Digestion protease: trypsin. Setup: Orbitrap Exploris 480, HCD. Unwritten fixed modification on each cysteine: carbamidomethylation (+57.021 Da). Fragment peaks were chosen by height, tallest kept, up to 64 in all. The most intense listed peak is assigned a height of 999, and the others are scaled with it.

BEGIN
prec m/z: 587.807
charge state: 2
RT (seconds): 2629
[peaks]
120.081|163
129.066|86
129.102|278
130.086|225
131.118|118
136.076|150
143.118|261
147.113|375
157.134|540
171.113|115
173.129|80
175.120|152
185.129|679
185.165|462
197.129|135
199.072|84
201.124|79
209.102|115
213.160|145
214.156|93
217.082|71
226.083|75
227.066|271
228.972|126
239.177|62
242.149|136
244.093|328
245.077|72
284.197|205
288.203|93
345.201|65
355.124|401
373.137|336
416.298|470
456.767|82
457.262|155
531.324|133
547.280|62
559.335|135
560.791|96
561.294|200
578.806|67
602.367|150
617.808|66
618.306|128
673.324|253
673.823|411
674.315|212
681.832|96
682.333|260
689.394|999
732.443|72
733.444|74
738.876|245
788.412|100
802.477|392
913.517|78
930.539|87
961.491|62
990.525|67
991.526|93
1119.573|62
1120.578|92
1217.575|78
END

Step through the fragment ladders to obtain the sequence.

The precursor appears at m/z 587.807 with charge 2+; its neutral mass is 1173.599 Da.

y series, reading in from the C-terminus, initial value water plus a proton (19.018):
y1 147.113: +128.095 = K
y3 416.298: +269.185 = a gap that fits L/I + R (order open)
y4 531.324: +115.026 = D
y5 602.367: +71.043 = A
y6 689.394: +87.027 = S
y7 802.477: +113.083 = L/I
y8 930.539: +128.062 = Q
Last y ion to whole peptide (MH+): 244.07 = a gap that fits D + E (order open)

The b ladder begins at 1.007 (a proton) and is read from the N-terminus:
b2 245.077: +244.070 = a gap that fits D + E, or M(+15.99) + P (order open)
b3 373.137: +128.060 = Q

Combined: (244.070 Da)QLSAD(269.185 Da)K. These steps give only the mass of each gap. Leu and Ile weigh the same, so both are written L.

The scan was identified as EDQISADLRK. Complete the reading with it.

244.070 = ED (calculated 244.070)
269.185 = LR (calculated 269.185)
Its calculated mass is 1173.599 Da, and the precursor gives 1173.599.

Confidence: high
Ions assigned:
129.102: y1-H2O
130.086: y1-NH3
147.113: y1
217.082: a2
227.066: b2-H2O
245.077: b2
345.201: y6++
355.124: b3-H2O
373.137: b3
416.298: y3
456.767: y8-H2O++
457.262: y8-NH3++
531.324: y4
578.806: parent-H2O++
602.367: y5
689.394: y6
802.477: y7
913.517: y8-NH3
930.539: y8